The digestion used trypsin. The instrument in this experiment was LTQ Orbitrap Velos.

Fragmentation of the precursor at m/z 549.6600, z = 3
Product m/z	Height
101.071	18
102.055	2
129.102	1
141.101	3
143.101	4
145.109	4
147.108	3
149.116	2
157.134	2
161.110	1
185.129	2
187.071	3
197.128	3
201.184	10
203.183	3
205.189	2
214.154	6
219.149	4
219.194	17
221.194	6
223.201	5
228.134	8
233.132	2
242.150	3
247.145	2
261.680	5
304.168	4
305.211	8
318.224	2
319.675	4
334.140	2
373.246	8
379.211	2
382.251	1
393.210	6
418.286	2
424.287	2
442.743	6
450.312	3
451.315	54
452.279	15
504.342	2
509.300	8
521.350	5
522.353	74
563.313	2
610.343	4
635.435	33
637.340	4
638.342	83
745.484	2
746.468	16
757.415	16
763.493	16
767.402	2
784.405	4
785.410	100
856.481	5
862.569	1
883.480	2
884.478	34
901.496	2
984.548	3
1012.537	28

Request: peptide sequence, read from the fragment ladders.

A neutral mass of 1645.958 Da follows from the precursor at m/z 549.6600 with charge 3+.

y series, C-terminal residue first, counted from water plus a proton (19.018):
y1 451.315: +432.297 = K(+304.21)
y2 522.353: +71.038 = A
y3 635.435: +113.082 = L/I
y4 763.493: +128.058 = Q
y5 862.569: +99.076 = V
From: last y ion; to: whole peptide (MH+); difference: 784.40 = a stretch of undetermined residues

Reading the b ions from the N-terminus, with a proton (1.007) as the start:
b1 452.279: +451.272 = F with the terminal +304.21
b2 509.300: +57.021 = G
b3 638.342: +129.042 = E
b4 785.410: +147.068 = F
b5 884.478: +99.068 = V
b6 1012.537: +128.059 = Q
From the end of the b ladder to the whole peptide (MH+, less water): 616.42 = a stretch of undetermined residues

The match is [+304.2054]-FGEFVQLAK[+304.2054] (calculated mass 1645.965 Da). Telling L from I takes more than these masses.

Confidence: 99%
Identified fragments: 101.071 immonium Q; 102.055 immonium E; 157.134 LA-CO internal; 185.129 LA internal; 187.071 GE internal; 214.154 QL-CO internal; 219.149 FV-CO internal; 228.134 VQ internal; 242.150 QL internal; 247.145 FV internal; 261.680 y2^2; 305.211 intact tag; 318.224 y3^2; 334.140 GEF internal; 382.251 y4^2; 424.287 a1; 451.315 y1; 452.279 b1; 504.342 y2-H2O; 509.300 b2; 522.353 y2; 610.343 a3; 635.435 y3; 638.342 b3; 745.484 y4-H2O; 746.468 y4-NH3; 757.415 a4; 763.493 y4; 767.402 b4-H2O; 785.410 b4; 856.481 a5; 862.569 y5; 884.478 b5; 984.548 a6; 1012.537 b6